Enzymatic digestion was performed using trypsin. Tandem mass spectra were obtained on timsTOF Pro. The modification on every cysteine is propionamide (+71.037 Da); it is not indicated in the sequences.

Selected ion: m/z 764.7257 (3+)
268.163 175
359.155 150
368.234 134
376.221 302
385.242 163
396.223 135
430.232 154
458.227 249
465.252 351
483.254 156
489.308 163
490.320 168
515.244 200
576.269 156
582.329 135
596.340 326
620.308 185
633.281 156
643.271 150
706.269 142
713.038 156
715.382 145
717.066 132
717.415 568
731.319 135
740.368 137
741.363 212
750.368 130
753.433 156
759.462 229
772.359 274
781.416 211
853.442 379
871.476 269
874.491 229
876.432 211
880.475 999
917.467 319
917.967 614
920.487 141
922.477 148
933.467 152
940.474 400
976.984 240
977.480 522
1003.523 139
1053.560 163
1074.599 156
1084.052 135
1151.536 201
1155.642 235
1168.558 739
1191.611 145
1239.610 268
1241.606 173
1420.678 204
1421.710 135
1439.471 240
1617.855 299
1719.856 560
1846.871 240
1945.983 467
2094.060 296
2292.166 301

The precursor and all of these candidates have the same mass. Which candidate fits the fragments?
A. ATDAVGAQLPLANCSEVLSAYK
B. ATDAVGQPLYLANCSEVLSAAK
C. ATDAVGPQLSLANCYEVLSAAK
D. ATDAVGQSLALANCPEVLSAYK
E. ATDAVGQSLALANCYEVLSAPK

C, which is ATDAVGPQLSLANCYEVLSAAK. Matched ions (b and y): 4 for A, 9 for B, 15 for C, 4 for D and 4 for E.

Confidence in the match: confident, 99%
Fragment assignments: 359.155 = b4; 376.221 = y4; 385.242 = LSLA internal; 396.223 = GPQL internal; 430.232 = a5; 458.227 = b5; 489.308 = y5; 515.244 = b6; 576.269 = y10-NH3²⁺; 620.308 = y11²⁺; 717.415 = y7; 740.368 = b8; 853.442 = b9; 880.475 = y8; 917.967 = y17²⁺; 922.477 = b10-H2O; 940.474 = b10; 1053.560 = b11; 1151.536 = y10-NH3; 1168.558 = y10; 1239.610 = y11; 1421.710 = y13-H2O; 2292.166 = parent